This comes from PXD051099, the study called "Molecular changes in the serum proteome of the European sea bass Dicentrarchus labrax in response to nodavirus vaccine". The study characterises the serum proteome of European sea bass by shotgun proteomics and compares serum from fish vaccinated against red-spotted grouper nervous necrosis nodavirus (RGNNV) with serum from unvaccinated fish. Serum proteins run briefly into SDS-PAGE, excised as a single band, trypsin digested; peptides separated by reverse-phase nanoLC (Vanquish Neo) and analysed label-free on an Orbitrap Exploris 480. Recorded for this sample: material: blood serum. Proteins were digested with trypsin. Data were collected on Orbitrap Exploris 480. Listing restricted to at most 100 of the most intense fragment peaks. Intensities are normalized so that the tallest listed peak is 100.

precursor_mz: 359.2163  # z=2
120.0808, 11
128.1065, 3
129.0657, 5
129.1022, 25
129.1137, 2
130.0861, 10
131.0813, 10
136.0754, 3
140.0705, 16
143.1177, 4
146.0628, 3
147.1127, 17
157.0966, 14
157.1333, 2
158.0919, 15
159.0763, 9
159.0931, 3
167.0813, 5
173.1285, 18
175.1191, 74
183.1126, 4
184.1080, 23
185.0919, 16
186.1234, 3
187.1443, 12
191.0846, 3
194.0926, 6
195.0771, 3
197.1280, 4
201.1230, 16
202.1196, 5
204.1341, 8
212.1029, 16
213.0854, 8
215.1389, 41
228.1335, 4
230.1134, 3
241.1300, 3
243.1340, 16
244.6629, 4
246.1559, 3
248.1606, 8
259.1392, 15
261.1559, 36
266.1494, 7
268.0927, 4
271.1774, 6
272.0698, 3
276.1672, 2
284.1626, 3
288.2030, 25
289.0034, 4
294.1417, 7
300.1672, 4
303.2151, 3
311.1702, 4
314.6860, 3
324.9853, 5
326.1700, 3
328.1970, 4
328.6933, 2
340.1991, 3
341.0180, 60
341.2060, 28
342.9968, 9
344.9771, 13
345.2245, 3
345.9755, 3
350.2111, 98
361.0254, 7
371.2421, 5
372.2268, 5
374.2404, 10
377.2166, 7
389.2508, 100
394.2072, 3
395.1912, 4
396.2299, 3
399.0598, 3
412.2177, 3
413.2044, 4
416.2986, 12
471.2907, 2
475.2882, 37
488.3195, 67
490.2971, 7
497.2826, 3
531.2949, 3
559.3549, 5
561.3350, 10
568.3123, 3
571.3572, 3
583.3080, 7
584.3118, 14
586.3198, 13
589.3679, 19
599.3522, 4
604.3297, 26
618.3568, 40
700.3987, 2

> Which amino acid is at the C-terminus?
Arginine, R.

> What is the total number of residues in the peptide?
It has 7 residues.

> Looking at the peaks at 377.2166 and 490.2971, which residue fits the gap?
Measured gap 113.0805 versus residue mass 113.0841: a match to leucine or isoleucine (L/I).

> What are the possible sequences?
VGALTTR [firm, 98%]

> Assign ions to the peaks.
129.1022 a2+, 129.1137 immonium R, 157.0966 b2+, 158.0919 y1-NH3+, 159.0931 y1-NH3+ M+1, 175.1191 y1+, 228.1335 b3+, 259.1392 y2-NH3+, 276.1672 y2+, 350.2111 parent-H2O++, 377.2166 y3+, 490.2971 y4+, 561.3350 y5+, 618.3568 y6+

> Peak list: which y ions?
y1, y2, y3, y4, y5 and y6.

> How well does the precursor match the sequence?
Expected m/z 359.2163; deviation -0.1 ppm.

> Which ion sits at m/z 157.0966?
m/z 157.0966: b2+, the first 2 residues (VG), charge 1+.